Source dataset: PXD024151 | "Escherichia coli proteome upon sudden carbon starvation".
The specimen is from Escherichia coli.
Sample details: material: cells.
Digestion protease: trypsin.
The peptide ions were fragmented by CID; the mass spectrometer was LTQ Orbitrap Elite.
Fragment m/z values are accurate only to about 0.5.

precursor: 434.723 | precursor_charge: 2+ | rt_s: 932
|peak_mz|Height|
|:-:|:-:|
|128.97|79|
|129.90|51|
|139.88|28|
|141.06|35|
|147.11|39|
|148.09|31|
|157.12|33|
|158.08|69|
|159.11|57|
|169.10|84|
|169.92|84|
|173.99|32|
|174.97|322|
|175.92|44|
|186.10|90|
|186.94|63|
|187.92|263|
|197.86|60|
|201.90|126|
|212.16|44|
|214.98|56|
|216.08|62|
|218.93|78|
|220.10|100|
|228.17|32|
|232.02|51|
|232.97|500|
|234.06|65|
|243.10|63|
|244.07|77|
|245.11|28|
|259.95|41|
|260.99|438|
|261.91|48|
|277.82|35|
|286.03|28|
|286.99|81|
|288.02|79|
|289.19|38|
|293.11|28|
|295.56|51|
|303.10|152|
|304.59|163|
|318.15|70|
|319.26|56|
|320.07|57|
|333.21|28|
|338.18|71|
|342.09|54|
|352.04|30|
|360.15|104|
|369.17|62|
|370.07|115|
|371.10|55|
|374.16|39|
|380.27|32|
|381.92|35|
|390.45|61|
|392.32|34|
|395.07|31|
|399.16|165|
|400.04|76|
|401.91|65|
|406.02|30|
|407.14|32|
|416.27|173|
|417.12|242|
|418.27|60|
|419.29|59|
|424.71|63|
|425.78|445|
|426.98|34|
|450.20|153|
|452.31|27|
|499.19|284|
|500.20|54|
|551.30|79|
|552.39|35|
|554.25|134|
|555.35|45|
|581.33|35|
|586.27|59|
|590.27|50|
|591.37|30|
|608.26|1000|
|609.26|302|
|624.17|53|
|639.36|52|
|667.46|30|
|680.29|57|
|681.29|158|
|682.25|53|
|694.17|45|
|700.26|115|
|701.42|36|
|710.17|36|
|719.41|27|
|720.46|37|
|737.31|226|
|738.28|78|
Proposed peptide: MEGTFKR
Confidence: 0.99
Cleavages seen: 6 of 6
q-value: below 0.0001
Protein: Small ribosomal subunit protein uS4 (rpsD, P0A7W0)
Location: 178-184
Taxon: Escherichia coli
Marked peaks: y5 at 608.26; a2 at 232.97; p-18^2 at 425.78; b2 at 260.99; y1 at 174.97; y5 isotope at 609.26; y6 at 737.31; y5^2 at 304.59; y3 at 450.20; y2 at 303.10; y6-18^2 at 360.15; y4 at 551.30; y6 isotope at 738.28; y5-18 at 590.27; b6 at 694.17; y4 isotope at 552.39